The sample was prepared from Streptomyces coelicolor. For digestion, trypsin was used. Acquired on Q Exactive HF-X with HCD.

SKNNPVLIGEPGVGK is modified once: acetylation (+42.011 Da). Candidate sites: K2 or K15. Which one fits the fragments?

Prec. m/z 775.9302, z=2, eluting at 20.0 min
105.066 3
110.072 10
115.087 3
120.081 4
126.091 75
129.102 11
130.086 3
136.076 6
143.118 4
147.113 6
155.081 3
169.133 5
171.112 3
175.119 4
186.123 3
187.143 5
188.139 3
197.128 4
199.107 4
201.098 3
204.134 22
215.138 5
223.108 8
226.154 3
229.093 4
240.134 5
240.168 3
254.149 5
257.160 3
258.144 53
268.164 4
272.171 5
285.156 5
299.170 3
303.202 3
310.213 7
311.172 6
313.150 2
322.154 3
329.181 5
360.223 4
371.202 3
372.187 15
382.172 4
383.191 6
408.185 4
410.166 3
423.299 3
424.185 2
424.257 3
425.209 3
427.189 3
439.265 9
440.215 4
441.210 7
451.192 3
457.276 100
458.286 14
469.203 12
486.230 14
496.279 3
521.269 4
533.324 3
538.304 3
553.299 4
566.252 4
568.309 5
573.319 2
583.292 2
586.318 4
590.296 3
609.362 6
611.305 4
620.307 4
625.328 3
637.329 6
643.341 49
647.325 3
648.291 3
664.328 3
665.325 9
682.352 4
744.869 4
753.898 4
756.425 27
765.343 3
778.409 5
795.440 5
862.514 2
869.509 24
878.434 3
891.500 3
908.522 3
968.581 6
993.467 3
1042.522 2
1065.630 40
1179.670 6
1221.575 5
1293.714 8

b2 at 258.144, y5 at 457.276 and y7 at 643.341 will fit K2 but will not fit K15. Site: K2. Peptide: SK[+42.0106]NNPVLIGEPGVGK.

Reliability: almost certain, 99%
Fragment assignments:
| m/z | ion |
|---|---|
| 147.113 | y1 |
| 204.134 | y2 |
| 303.202 | y3 |
| 360.223 | y4 |
| 457.276 | y5 |
| 586.318 | y6 |
| 643.341 | y7 |
| 756.425 | y8 |
| 869.509 | y9 |
| 968.581 | y10 |
| 1065.630 | y11 |
| 533.324 | y11 2+ |
| 1179.670 | y12 |
| 1293.714 | y13 |
| 258.144 | b2 |
| 372.187 | b3 |
| 486.230 | b4 |
| 682.352 | b6 |
| 795.440 | b7 |
| 908.522 | b8 |
| 129.102 | y1-H2O |
| 130.086 | y1-NH3 |
| 186.123 | y2-H2O |
| 568.309 | y6-H2O |
| 625.328 | y7-H2O |
| 240.134 | b2-H2O |
| 469.203 | b4-NH3 |
| 566.252 | b5-NH3 |
| 665.325 | b6-NH3 |
| 778.409 | b7-NH3 |
| 891.500 | b8-NH3 |
| 155.081 | int PG |
| 169.133 | int PV-CO |
| 171.112 | int IG |
| 197.128 | int PV |
| 201.098 | int NN-CO |
| 229.093 | int NN |
| 254.149 | int PGV |
| 257.160 | int K[+42.0106]N-CO |
| 285.156 | int K[+42.0106]N |
| 310.213 | int PVL |
| 311.172 | int NPV |
| 383.191 | int EPGV |
| 423.299 | int PVLI |
| 424.257 | int NPVL |
| 609.362 | int PVLIGE |
| 126.091 | Imm-K(ac)-NH3 |
| 143.118 | Imm-K(ac) |